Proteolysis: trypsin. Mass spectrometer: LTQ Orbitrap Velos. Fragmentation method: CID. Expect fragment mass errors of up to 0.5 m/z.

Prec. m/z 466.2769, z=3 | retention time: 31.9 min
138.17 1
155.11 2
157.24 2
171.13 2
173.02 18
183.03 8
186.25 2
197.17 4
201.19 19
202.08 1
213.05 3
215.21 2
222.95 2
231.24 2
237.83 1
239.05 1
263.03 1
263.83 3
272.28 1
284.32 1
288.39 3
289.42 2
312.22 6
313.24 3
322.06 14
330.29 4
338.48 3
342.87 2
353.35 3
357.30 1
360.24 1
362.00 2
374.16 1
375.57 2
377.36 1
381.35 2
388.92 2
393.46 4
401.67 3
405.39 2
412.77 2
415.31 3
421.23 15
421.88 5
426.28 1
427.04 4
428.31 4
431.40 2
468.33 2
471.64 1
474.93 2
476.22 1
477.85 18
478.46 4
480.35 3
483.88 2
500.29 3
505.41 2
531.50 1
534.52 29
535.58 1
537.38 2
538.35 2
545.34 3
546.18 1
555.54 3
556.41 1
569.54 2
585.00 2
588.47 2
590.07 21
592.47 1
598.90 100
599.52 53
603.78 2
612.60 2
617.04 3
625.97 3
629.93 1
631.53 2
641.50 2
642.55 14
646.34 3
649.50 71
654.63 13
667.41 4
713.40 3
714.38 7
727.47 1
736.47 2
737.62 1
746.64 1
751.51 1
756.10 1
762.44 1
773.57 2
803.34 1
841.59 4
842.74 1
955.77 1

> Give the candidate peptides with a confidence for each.
VTEILKAPQNVGK, 99%

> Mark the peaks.
a2+ = 173.02 | b2+ = 201.19 | b3-H2O+ = 312.22 | y6++ = 322.06 | b3+ = 330.29 | b6++ = 342.87 | y8++ = 421.23 | b8++ = 427.04 | y9++ = 477.85 | y10++ = 534.52 | y5+ = 545.34 | y5+ isotope = 546.18 | y11-H2O++ = 590.07 | y11++ = 598.90 | b12++ = 625.97 | y6+ = 642.55 | y12++ = 649.50 | y7+ = 713.40 | y8+ = 841.59 | y8+ isotope = 842.74

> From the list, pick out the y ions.
y5, y6, y7, y8, y9, y10, y11 and y12.

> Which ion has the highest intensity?
m/z 598.90 is due to y11++, that is, the last 11 residues (EILKAPQNVGK), charge 2+.